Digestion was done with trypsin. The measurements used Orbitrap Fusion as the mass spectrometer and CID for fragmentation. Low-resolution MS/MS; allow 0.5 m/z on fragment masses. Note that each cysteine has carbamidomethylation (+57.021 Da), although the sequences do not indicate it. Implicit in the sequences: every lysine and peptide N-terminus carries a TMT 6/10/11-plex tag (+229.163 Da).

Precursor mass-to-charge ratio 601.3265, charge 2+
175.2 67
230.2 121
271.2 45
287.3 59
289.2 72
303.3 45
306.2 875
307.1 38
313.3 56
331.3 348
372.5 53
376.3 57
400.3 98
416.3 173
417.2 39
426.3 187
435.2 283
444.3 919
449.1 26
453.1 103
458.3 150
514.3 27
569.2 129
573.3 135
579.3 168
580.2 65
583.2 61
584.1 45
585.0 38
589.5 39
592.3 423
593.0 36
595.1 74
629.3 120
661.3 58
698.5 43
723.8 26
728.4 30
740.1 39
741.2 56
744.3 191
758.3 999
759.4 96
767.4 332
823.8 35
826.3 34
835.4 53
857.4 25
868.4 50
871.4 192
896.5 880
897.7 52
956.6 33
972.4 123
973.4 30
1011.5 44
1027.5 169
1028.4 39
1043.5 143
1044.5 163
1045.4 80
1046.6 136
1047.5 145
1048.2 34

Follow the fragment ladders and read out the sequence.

The 2+ precursor at m/z 601.3265 corresponds to a neutral mass of 1200.638 Da.

We read the y series from the C-terminus, starting from water plus a proton (19.018):
y1 175.2: +156.2 = R
y2 306.2: +131.0 = M
y3 435.2: +129.0 = E
y5 661.3: +226.1 = a gap, perhaps E + P, or L/I + L/I
y6 758.3: +97.0 = P
y7 871.4: +113.1 = L/I
Step from the last y ion to MH+: 330.2 = T with the terminal +229.16

Stepping through the b ions from the N-terminus, beginning from a proton (1.007):
b2 444.3: +443.3 = a gap, perhaps D + V, or L/I + T, after taking off the terminal +229.16
b? 767.4: +323.1 = a gap, perhaps C(+57.02) + Y, or H + W
b? 896.5: +129.1 = E
b? 1027.5: +131.0 = M
From the last b ion to the whole peptide (MH+, less water): 156.1 = R

So far the sequence reads TLP{226.1}EMR, with masses in place of the unread parts. Mass does not tell L from I, so L stands for either.

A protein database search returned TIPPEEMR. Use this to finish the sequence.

The gap of 226.1 is PE, calculated 226.095.
Calculated mass 1200.638 Da; observed 1200.638 Da.

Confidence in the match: 98%
Peak assignments: 175.2 y1, 289.2 y2-NH3, 303.3 a1, 306.2 y2, 331.3 b1 or y5^2, 416.3 a2, 426.3 b2-H2O, 435.2 y3, 444.3 b2, 592.3 precursor-H2O^2, 661.3 y5, 741.2 y6-NH3, 758.3 y6, 759.4 y6 13C, 767.4 b5, 868.4 a6, 871.4 y7, 896.5 b6, 1027.5 b7, 1028.4 b7 13C